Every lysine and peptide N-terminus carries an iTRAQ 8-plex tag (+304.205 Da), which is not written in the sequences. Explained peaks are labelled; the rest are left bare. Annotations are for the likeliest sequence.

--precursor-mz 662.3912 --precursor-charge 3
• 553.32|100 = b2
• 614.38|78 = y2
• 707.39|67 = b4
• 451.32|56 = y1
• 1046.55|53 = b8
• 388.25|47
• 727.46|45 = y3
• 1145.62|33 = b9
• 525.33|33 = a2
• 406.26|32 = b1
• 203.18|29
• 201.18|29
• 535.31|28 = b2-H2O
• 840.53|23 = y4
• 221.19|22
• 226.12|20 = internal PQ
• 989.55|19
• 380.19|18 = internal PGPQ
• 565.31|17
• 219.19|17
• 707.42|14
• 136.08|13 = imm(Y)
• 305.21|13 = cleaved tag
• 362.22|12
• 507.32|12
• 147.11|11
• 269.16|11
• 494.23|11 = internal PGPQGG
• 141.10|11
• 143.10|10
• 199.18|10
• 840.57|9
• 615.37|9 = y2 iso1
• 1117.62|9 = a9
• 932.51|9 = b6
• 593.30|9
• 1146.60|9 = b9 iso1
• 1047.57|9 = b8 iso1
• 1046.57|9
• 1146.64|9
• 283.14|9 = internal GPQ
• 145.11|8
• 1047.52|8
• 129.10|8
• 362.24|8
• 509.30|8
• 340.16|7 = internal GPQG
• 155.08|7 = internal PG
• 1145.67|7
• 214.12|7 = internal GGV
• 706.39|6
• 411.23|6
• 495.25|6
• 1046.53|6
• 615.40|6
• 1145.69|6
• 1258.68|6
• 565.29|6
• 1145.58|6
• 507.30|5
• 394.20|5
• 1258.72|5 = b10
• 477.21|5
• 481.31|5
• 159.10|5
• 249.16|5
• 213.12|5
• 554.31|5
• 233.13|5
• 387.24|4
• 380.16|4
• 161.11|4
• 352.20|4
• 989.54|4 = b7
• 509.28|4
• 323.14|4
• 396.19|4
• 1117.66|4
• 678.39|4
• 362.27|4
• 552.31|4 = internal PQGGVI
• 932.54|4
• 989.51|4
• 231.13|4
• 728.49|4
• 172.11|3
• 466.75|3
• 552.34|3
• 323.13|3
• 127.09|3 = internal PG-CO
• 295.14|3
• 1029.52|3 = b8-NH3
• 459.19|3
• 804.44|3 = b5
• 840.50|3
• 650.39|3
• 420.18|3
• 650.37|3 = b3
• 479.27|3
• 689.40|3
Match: TFPGPQGGVIIYK - 0.99
Theoretical neutral mass: 1984.1607 Da
Precursor mass error: -4.5 ppm
Explained intensity: 57%
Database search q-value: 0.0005
Source protein: Serine hydroxymethyltransferase (glyA, A0A097QVG6)
Protein positions: 227-239
Precursor neutral mass: 1984.152 Da
Order not fixed by the main ion series: none

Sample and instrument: The origin of the sample is Thermococcus eurythermalis. The sample: strain: A501; material: cells; medium: Thermococcales rich medium; time: mid-exponential phase; mixed conditions: pH 4, pH 7 (control), pH 9; genome: CP008887-CP008888. Digestion protease: trypsin. Which instrument? TripleTOF 5600.